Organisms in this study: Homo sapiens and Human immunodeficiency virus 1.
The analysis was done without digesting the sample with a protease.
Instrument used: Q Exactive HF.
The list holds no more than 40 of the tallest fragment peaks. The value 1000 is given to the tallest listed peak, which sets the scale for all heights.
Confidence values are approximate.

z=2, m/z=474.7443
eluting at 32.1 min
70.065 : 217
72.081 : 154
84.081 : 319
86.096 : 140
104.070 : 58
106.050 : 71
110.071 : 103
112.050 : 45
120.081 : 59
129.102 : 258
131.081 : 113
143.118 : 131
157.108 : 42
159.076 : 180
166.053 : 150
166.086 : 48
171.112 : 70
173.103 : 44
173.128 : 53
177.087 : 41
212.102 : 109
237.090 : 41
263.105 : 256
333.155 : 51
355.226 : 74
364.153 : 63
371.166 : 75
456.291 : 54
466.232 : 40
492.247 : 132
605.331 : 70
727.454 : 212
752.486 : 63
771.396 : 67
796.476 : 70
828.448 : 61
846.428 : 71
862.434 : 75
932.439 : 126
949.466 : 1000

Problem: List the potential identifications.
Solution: ASANIKTPM[+15.9949] (secure)

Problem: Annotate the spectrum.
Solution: 70.07 immonium P; 84.08 immonium K-17; 86.10 immonium L/I; 131.08 a2; 159.08 b2; 166.05 y1; 212.10 b3-18; 263.11 y2; 364.15 y3; 466.23 p-17^2; 492.25 y4; 605.33 y5